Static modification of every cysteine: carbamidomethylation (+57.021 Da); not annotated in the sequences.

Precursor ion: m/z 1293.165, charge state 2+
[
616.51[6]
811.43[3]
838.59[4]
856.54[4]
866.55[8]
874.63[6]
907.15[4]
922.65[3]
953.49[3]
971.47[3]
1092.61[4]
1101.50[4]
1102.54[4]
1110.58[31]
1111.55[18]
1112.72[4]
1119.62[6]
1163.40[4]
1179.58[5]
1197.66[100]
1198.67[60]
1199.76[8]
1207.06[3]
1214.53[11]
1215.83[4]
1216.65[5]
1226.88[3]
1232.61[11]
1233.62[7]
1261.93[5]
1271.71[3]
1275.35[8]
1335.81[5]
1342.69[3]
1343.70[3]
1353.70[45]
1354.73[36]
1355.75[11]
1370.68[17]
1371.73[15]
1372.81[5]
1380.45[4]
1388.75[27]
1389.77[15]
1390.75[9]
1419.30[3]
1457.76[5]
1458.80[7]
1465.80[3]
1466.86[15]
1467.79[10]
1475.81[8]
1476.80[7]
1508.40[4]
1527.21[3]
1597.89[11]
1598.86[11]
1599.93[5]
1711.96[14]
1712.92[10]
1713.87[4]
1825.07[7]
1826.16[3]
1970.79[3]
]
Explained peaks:
y6	616.51
y8 +SY	866.55
y10 +PF	1110.58
y11 +S	1197.66
y13 +GV	1353.70
y14 +L	1466.86
y15 +M	1597.89
y16 +N	1711.96
y17 +L	1825.07
b9	874.63
b11 +NM	1119.62
b12 +L	1232.61
b14 +GV	1388.75
b15 +S	1475.81
y10-H2O	1092.61
y11-H2O	1179.58
y13-H2O	1335.81
b10-NH3	971.47
b11-H2O	1101.50
b11-NH3	1102.54
b13-H2O	1271.71
b14-H2O	1370.68
b15-H2O	1457.76
b15-NH3	1458.80
y10 iso1	1111.55
y11 iso1	1198.67
b12 iso1	1233.62
y13 iso1	1354.73
b14 iso1	1389.77
y14 iso1	1467.79
b15 iso1	1476.80
y15 iso1	1598.86
y16 iso1	1712.92
y17 iso1	1826.16
Plausible peptides:
1. VGSSESTLLNMLGVSPFSYGLAVEK	0.90
Mods: none | Formula: C115H185N27O38S | Theoretical neutral mass: 2584.3095 Da | Bond coverage: 9 of 24 | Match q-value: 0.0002 | Observed mass: 2584.315 Da | Order not shown by the fragments: V1-L8, G13-V14, P16-F17, S18-Y19, G20-K25

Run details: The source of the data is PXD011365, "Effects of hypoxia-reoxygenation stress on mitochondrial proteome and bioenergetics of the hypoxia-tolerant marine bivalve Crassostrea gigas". This sample is of Magallana gigas origin. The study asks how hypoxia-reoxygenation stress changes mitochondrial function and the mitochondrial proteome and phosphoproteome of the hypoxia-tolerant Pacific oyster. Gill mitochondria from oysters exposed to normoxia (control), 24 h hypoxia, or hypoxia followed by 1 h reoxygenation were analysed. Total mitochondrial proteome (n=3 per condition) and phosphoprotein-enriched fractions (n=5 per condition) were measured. Conditions of this sample: material: gill mitochondria; extract: phosphoprotein-enriched mitochondrial proteins. Protein digestion was performed with trypsin. The fragment scans are low resolution (about ±0.5 m/z).